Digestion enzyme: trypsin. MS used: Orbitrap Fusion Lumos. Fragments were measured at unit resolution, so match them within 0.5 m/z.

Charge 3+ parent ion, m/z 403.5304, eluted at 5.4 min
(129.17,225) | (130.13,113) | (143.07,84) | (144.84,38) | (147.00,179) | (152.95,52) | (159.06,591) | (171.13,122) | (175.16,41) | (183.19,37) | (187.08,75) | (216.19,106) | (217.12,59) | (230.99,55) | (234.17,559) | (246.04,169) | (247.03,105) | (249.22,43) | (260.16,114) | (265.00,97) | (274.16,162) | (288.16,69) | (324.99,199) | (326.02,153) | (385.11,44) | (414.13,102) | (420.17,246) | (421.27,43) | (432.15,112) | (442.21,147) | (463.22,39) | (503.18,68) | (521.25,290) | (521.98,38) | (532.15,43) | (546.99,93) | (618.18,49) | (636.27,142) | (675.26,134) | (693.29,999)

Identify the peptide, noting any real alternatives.
  KEDSSNSQVSK (confidence 0.95)

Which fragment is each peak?
147.00 y1; 187.08 b3++; 234.17 y2; 265.00 b5-H2O++; 274.16 b5++; 432.15 a4; 442.21 b4-H2O; 546.99 b5

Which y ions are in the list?
y1 and y2.

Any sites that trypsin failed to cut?
After K1; 1 in total.

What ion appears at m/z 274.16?
m/z 274.16, ion b5++, the first 5 residues (KEDSS), charge 2+.